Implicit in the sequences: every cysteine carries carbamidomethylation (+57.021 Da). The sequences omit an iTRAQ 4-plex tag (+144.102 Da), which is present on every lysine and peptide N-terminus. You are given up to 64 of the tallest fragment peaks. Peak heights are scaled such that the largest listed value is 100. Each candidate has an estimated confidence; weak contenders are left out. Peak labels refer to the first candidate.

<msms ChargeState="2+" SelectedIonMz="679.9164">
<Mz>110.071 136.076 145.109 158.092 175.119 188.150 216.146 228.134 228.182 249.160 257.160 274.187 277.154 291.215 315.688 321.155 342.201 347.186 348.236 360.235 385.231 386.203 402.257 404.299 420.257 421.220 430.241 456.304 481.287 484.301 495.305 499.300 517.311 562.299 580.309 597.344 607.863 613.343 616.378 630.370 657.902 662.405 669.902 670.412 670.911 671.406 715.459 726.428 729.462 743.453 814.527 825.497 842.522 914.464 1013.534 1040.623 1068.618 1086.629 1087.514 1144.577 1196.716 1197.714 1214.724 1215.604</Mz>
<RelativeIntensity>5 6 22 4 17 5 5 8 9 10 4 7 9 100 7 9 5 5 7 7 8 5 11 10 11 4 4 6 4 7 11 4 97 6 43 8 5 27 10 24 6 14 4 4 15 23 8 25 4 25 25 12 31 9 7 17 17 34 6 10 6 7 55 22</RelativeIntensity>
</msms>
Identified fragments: tag ion = 145.109, y1-NH3 = 274.187, y1 = 291.215, b4++ = 315.688, int VEL = 342.201, b2-NH3 = 385.231, b2 = 402.257, y2 = 420.257, b3-NH3 = 484.301, y3-H2O = 499.300, y3 = 517.311, b4-NH3 = 613.343, y4 = 616.378, b4 = 630.370, precursor-H2O++ = 670.911, precursor-NH3++ = 671.406, a5 = 715.459, b5-NH3 = 726.428, y5 = 729.462, b5 = 743.453, a6 = 814.527, b6-NH3 = 825.497, b6 = 842.522, a8 = 1040.623, b8 = 1068.618
Peptide candidates:
#1 TRVELVPEK 0.99
Modifications: only the fixed ones; Elemental formula: C55[13C]6H107N15[15N]2O17; Theoretical neutral mass: 1357.8173 Da; Mass error: +0.7 ppm; Intensity explained: 58%; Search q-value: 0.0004; Protein match: Epididymal-specific lipocalin-8 (Lcn8, Q924P3); Position in protein: 23-31; Neutral mass: 1357.818 Da; Peptide ends: one end was not made by the enzyme

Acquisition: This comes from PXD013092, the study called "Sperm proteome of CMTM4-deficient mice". The sample was sourced from Mus musculus. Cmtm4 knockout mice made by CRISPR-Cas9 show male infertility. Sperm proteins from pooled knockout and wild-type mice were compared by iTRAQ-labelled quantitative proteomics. Sample details: material: sperm; itraq mix: Cmtm4 knockout and wild type. Digestion enzyme: trypsin. Spectra were acquired on Q Exactive.